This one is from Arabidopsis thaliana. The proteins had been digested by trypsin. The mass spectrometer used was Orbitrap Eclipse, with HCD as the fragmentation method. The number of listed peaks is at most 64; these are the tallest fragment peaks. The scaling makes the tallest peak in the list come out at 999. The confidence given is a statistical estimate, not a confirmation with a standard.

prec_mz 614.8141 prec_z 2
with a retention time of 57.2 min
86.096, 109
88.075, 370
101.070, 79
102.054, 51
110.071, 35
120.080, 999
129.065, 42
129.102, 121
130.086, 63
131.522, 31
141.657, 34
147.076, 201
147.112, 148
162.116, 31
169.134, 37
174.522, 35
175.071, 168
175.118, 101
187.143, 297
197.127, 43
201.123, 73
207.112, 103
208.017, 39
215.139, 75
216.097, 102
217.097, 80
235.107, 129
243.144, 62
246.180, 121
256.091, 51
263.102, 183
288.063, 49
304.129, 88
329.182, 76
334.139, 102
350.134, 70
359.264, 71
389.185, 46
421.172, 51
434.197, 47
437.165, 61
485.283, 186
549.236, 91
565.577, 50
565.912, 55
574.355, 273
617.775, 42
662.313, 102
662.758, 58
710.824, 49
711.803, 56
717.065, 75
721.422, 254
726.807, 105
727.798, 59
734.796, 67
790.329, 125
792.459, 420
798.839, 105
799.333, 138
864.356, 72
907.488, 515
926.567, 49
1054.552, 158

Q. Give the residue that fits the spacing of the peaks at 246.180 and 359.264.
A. The interval measures 113.084 and matches leucine or isoleucine (L/I), residue mass 113.084.

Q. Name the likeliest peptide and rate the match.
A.
1. SSFDAFSQIVK (very strong)

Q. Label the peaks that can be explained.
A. Imm-L/I (86.096) | Imm-Q (101.070) | Imm-F (120.080) | y1-H2O (129.102) | y1-NH3 (130.086) | a2 (147.076) | y1 (147.112) | b2 (175.071) | int(SF-CO) (207.112) | int(SQ) (216.097) | int(SF-H2O) (217.097) | int(SF) (235.107) | y2 (246.180) | int(FD) (263.102) | b3-H2O (304.129) | int(SQI) (329.182) | int(FDA) (334.139) | int(SFD) (350.134) | y3 (359.264) | int(SFDA) (421.172) | b4 (437.165) | y5 (574.355) | y6 (721.422) | y7 (792.459) | y8 (907.488) | y9 (1054.552)

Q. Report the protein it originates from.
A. ADP,ATP carrier protein 2, mitochondrial (AAC2, P40941), residues 330 to 340 (not unique: other genes encoding it, 2).

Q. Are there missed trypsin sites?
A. No.